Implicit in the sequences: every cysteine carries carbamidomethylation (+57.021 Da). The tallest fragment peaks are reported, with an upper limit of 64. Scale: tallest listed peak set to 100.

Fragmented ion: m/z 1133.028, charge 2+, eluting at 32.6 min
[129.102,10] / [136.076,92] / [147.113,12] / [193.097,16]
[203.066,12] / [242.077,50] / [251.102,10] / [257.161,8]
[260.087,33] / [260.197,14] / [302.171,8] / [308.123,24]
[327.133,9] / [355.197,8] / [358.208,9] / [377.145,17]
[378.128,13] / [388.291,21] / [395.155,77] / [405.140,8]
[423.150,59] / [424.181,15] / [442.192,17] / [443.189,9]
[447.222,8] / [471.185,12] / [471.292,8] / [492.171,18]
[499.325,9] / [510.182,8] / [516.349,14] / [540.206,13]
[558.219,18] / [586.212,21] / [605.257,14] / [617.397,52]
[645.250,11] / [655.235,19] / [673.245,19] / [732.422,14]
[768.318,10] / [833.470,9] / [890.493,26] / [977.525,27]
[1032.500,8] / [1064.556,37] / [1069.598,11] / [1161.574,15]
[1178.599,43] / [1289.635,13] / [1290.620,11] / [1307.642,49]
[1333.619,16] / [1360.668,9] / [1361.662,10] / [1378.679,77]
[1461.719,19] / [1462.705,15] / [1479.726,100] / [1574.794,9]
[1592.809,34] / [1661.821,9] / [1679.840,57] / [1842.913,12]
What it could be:
#1 DSGYYSLTAENSSGTDTQKIK (prob. 0.99)
Share of listed intensity explained: 87%; Protein match: Titin (TTN, Q8WZ42); Protein positions: 19892-19912; Taxon: Homo sapiens; Neutral mass: 2264.041 Da; Order not shown by the fragments: D1-S2
Ions assigned: 147.11 = y1; 260.20 = y2; 388.29 = y3; 516.35 = y4; 617.40 = y5; 732.42 = y6; 833.47 = y7; 890.49 = y8; 977.53 = y9; 1064.56 = y10; 1178.60 = y11; 1307.64 = y12; 1378.68 = y13; 1479.73 = y14; 1592.81 = y15; 1679.84 = y16; 1842.91 = y17; 203.07 = b2; 260.09 = b3; 423.15 = b4; 586.21 = b5; 673.25 = b6; 129.10 = y1-H2O; 499.33 = y4-NH3; 1161.57 = y11-NH3; 1289.64 = y12-H2O; 1290.62 = y12-NH3; 1360.67 = y13-H2O; 1361.66 = y13-NH3; 1461.72 = y14-H2O; 1462.71 = y14-NH3; 1574.79 = y15-H2O; 1661.82 = y16-H2O; 242.08 = b3-H2O; 405.14 = b4-H2O; 655.24 = b6-H2O; 768.32 = b7-H2O; 395.16 = a4; 558.22 = a5; 645.25 = a6; 251.10 = int(YS); 257.16 = int(QK); 302.17 = int(SLT); 308.12 = int(SGY); 327.13 = int(YY); 358.21 = int(TQK); 471.19 = int(SGYY); 471.29 = int(TQKI); 136.08 = Imm-Y

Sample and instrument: Organism(s): Homo sapiens. The sample: clinical group: histologically normal; time: fetal; material: heart; extract: basic reversed-phase peptide fractionation; method: basic reversed-phase fractionation, LTQ Orbitrap Elite; fraction: 10. The proteins had been digested by trypsin. MS2 fragmentation method: HCD.